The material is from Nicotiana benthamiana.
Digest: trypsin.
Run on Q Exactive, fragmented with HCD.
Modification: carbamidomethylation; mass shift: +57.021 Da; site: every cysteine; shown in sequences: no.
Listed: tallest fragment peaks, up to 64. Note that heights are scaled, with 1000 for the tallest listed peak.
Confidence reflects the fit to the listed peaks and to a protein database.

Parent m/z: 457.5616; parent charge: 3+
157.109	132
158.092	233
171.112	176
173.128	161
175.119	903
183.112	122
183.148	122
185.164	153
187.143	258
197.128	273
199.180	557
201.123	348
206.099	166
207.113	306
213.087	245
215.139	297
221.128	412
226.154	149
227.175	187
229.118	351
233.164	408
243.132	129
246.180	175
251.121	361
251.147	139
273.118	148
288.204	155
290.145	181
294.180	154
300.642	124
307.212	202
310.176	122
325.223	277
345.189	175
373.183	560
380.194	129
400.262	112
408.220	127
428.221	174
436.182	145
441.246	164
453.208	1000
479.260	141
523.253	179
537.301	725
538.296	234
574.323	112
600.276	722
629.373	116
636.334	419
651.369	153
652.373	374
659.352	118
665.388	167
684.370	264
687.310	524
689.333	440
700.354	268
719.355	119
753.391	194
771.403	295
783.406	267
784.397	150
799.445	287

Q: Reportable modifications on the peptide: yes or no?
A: No.

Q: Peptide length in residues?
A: It contains 11 residues.

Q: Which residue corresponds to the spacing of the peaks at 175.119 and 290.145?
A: That is a gap of 115.026, so it matches aspartate (D) (residue mass 115.027).

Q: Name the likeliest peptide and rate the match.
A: KPVPDFSFYDR
Confidence: firm, 99%
Close rivals: nothing close

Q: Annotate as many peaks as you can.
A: 157.109 is y1-H2O, 158.092 is y1-NH3, 175.119 is y1, 226.154 is b2, 273.118 is y2-NH3, 290.145 is y2, 294.180 is int. PVP, 300.642 is y4(2+), 307.212 is b3-H2O, 325.223 is b3, 436.182 is y3-NH3, 453.208 is y3, 537.301 is b5, 600.276 is y4, 684.370 is b6, 687.310 is y5, 753.391 is b7-H2O, 771.403 is b7

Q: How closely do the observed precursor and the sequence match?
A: -2.7 ppm, based on a calculated m/z of 457.5628.

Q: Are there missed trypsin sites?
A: The peptide contains none.

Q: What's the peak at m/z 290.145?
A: m/z 290.145: y2, the last 2 residues (DR), charge 1+.